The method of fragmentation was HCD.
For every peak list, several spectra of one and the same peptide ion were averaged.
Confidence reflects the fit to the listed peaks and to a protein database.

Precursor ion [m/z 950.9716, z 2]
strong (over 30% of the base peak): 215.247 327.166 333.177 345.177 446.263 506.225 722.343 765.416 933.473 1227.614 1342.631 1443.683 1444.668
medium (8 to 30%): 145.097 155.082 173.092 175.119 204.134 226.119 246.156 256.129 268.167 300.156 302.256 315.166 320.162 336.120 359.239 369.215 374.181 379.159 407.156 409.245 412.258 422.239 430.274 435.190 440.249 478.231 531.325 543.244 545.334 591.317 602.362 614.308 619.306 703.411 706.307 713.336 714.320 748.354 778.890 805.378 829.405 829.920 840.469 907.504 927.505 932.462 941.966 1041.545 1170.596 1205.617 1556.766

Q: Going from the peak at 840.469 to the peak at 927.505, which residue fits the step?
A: Spacing 87.036 -> serine (S), residue mass 87.032.

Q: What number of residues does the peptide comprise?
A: It has 19 residues.

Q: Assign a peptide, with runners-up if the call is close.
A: ATATITDGENSHTATALAR
ID confidence: 0.99

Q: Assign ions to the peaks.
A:
a2 145.097
b2-H2O 155.082
b2 173.092
y1 175.119
b3-H2O 226.119
y2 246.156
b4-H2O 327.166
b4 345.177
y3 359.239
y4 430.274
b5-H2O 440.249
y5 531.325
y6 602.362
y12++ 614.308
y7 703.411
y14++ 722.343
y15++ 778.890
y16++ 829.405
y16++ 13C 829.920
y8 840.469
y9 927.505
precursor-H2O++ 941.966
y10 1041.545
y11 1170.596
y12 1227.614
y13 1342.631
y14 1443.683
y14 13C 1444.668
y15 1556.766

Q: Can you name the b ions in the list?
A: b2 and b4.

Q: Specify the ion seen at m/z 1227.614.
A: Ion y12 is the peak at m/z 1227.614: the last 12 residues (GENSHTATALAR), charge 1+.

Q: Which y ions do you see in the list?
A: y1, y2, y3, y4, y5, y6, y7, y8, y9, y10, y11, y12, y13, y14, y15 and y16.